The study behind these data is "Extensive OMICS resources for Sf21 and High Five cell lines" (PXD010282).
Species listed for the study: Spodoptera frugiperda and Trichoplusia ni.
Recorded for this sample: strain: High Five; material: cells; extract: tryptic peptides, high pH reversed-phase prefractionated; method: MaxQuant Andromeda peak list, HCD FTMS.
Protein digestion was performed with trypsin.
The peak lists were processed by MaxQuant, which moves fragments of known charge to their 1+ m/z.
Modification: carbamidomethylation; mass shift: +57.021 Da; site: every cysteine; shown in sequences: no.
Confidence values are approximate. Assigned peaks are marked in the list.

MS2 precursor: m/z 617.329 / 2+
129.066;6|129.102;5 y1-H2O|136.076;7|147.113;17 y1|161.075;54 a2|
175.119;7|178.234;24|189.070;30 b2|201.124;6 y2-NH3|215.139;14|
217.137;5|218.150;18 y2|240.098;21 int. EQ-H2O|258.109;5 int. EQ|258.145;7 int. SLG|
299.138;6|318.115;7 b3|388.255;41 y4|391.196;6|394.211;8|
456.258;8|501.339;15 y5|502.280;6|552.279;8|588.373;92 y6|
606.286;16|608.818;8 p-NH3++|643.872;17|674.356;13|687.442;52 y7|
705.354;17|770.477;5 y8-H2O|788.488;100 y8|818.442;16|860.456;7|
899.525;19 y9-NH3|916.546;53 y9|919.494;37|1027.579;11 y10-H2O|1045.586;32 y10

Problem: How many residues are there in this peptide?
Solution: Its length is 12 residues.

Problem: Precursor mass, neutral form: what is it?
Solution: Using (m/z − 1.00728) × 2, the mass is 1232.643 Da.

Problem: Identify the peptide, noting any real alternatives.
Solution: GMEQTVSLGLAK
Match confidence: 99%

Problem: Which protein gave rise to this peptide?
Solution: Aldo-keto reductase AKR2E4-like (LOC113502911, A0A7E5WIE6, Trichoplusia ni), residues 138 to 149.

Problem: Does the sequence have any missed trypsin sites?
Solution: Missed cleavages: none.

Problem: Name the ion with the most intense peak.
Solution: What appears at m/z 788.488 is y8, namely the last 8 residues (TVSLGLAK), charge 1+.

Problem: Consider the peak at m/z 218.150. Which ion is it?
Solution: At m/z 218.150: y2, corresponding to the last 2 residues (AK), charge 1+.